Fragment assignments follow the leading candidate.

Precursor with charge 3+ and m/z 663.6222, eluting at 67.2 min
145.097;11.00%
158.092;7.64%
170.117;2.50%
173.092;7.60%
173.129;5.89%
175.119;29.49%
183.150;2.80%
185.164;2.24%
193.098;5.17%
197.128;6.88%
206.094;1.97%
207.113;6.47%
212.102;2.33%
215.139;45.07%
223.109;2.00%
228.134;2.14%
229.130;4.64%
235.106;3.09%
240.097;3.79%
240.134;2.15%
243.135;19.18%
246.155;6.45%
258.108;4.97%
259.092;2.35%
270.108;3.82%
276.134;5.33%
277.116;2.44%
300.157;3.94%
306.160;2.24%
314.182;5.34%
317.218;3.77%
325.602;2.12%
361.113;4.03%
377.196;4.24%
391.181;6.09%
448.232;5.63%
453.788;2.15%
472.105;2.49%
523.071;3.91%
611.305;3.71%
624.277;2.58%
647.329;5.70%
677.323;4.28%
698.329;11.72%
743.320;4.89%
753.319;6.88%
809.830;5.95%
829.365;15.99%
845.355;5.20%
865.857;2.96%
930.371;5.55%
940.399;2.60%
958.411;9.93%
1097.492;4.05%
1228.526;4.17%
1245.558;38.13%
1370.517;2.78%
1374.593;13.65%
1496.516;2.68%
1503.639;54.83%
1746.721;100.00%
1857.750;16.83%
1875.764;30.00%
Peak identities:
175.119: y(1) +R
246.155: y(2) +A
377.196: y(3) +M
448.232: y(4) +A
698.329: y(6) +SY
829.365: y(7) +M
958.411: y(8) +E
1245.558: y(10) +MR
1374.593: y(11) +E
1503.639: y(12) +E
809.830: y(13)^2 +D
845.355: y(14)^2 +A
1746.721: y(15) +G
1875.764: y(16) +E
243.135: b(2) +IE
300.157: b(3) +G
158.092: y(1)-NH3
229.130: y(2)-NH3
940.399: y(8)-H2O
1097.492: y(9)-NH3
1228.526: y(10)-NH3
743.320: y(12)-H2O^2
1857.750: y(16)-H2O
215.139: a(2)
207.113: internal YA-CO
235.106: internal YA
240.097: internal EGA-H2O
258.108: internal EGA
259.092: internal EE
Peptide matches:
#1 IEGADEEMREMSYAMAR, very high, 99%
Intensity explained: 77%
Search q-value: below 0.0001
Protein: DNA polymerase III PolC-type (polC, A0A0B6ASF2)
Taxon: Priestia megaterium
Measured neutral mass: 1987.845 Da
Stretches of unproven order: M8-R9, S12-Y13

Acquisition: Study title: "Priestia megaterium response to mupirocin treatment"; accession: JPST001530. The origin of the sample is Priestia megaterium NBRC 15308 = ATCC 14581. Experimental condition: strain: NBRC 15308 (ATCC 14581). The digestion used trypsin. Analysis was carried out on Q Exactive.